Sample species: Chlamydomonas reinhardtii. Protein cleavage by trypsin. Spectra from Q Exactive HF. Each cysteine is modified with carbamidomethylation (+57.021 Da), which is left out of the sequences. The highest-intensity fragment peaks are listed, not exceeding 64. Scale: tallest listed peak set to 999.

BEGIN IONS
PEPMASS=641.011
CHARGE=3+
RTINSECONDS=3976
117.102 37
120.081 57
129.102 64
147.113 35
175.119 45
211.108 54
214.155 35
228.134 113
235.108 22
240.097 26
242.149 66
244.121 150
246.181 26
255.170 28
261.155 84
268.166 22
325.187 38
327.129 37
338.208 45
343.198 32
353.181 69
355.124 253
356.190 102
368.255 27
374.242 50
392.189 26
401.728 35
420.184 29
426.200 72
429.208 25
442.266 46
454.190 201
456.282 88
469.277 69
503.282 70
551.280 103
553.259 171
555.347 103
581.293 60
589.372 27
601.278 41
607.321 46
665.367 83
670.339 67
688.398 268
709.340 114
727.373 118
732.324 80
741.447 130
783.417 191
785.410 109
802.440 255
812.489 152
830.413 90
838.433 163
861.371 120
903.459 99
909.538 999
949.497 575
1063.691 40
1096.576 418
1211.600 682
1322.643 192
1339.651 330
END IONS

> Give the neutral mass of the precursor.
M = (m/z − 1.00728) × 3 = 1920.011 Da.

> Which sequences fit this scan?
VQQLLQDFFNGKELNK 99%

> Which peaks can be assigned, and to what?
m/z 147.11: y1
m/z 261.16: y2
m/z 374.24: y3
m/z 503.28: y4
m/z 688.40: y6
m/z 802.44: y7
m/z 401.73: y7 2+
m/z 1096.58: y9
m/z 1211.60: y10
m/z 1339.65: y11
m/z 670.34: y11 2+
m/z 783.42: y13 2+
m/z 228.13: b2
m/z 356.19: b3
m/z 469.28: b4
m/z 129.10: y1-H2O
m/z 785.41: y7-NH3
m/z 1322.64: y11-NH3
m/z 211.11: b2-NH3
m/z 214.16: internal-QL-CO
m/z 242.15: internal-QL
m/z 429.21: internal-NGKE
m/z 120.08: Imm-F

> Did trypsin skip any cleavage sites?
Uncut after K12; total 1.

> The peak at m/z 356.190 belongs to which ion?
mz=356.190; ion=b3; description=the first 3 residues (VQQ), charge 1+

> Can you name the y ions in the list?
y1, y2, y3, y4, y6, y7, y9, y10, y11 and y13.

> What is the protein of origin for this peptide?
Heat shock 70 kDa protein (HSP70, P25840), residues 352 to 367; it is shared, with other genes numbering 1.